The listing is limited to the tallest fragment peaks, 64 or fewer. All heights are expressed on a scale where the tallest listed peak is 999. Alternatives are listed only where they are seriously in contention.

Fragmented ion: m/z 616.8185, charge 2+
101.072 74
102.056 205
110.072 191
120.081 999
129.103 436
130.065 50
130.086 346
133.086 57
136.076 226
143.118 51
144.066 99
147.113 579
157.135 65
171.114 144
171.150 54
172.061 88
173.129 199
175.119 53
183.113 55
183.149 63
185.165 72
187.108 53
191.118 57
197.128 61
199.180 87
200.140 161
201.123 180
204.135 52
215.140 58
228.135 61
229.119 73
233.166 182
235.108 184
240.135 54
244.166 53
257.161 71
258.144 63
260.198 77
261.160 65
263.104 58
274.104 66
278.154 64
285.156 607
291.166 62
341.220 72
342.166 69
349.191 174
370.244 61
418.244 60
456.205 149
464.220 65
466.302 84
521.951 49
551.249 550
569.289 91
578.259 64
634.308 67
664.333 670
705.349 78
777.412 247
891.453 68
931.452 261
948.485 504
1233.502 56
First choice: (ac)-EIGNIISDAMK (0.99)
PTMs: acetylation on the N-terminus | Chemical formula: C52H89N13O19S | Calculated monoisotopic mass: 1231.6118 Da | Share of listed intensity explained: 63% | Bond coverage: 10 of 10 | From protein: 60 kDa heat shock protein, mitochondrial (HSPD1, P10809) | Protein's organism: Homo sapiens | Neutral mass: 1231.622 Da | Stretches of unproven order: none
Peak labels: 147.113 = y1 | 278.154 = y2 | 349.191 = y3 | 464.220 = y4 | 551.249 = y5 | 664.333 = y6 | 777.412 = y7 | 891.453 = y8 | 948.485 = y9 | 172.061 = b1 | 342.166 = b3 | 456.205 = b4 | 569.289 = b5 | 129.103 = y1-H2O | 130.086 = y1-NH3 | 931.452 = y9-NH3 | 144.066 = a1 | 143.118 = int(IG-CO) | 171.114 = int(IG) | 173.129 = int(IS-CO) | 183.113 = int(IS-H2O) | 200.140 = int(NI-CO) | 201.123 = int(IS) | 228.135 = int(NI) | 274.104 = int(SDA) | 285.156 = int(IGN) | 341.220 = int(NII) | 102.056 = immonium E

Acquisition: Origin (species): Homo sapiens. The sample: method: Q Exactive, LC-MS/MS. The protein sample was treated with trypsin for digestion. Spectra were acquired by HCD fragmentation.